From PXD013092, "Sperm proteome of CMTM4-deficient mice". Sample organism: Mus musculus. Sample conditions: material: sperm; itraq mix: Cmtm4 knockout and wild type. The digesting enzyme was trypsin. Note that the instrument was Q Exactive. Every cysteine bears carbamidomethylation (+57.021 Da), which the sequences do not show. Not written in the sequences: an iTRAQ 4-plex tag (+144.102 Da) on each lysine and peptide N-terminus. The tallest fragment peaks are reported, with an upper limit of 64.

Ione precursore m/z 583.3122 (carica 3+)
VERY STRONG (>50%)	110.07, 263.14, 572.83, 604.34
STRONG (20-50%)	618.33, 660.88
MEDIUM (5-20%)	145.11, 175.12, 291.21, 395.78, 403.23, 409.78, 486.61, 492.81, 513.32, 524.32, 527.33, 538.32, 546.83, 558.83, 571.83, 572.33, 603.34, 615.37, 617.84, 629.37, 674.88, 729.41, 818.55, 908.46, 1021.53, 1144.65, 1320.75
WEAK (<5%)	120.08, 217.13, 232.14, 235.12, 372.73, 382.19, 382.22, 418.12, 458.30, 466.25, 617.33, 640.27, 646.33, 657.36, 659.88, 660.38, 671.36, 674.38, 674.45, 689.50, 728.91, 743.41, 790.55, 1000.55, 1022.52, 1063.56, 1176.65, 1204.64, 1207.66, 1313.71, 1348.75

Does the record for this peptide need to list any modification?
No, none to report.

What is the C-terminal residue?
Phenylalanine, F.

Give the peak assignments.
110.07 -> imm(H) | 120.08 -> imm(F) | 145.11 -> intact tag | 263.14 -> y2+ | 382.19 -> y3-H2O+ | 409.78 -> b3++ | 418.12 -> internal PCC | 458.30 -> b4++ | 538.32 -> b5++ | 618.33 -> b6++ | 674.88 -> b7++ | 689.50 -> b2+ | 743.41 -> b8++ | 790.55 -> a3+ | 818.55 -> b3+ | 1320.75 -> a7+ | 1348.75 -> b7+

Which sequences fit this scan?
KKEPCCLHPF
ID confidence: fairly high
Also possible: nothing close

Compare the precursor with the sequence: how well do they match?
The calculated value is m/z 583.3164, and the resulting error is -7.3 ppm.

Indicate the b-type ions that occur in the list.
b2, b3, b4, b5, b6, b7 and b8.

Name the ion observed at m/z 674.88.
m/z 674.88: b7++, the first 7 residues (KKEPCCL), charge 2+.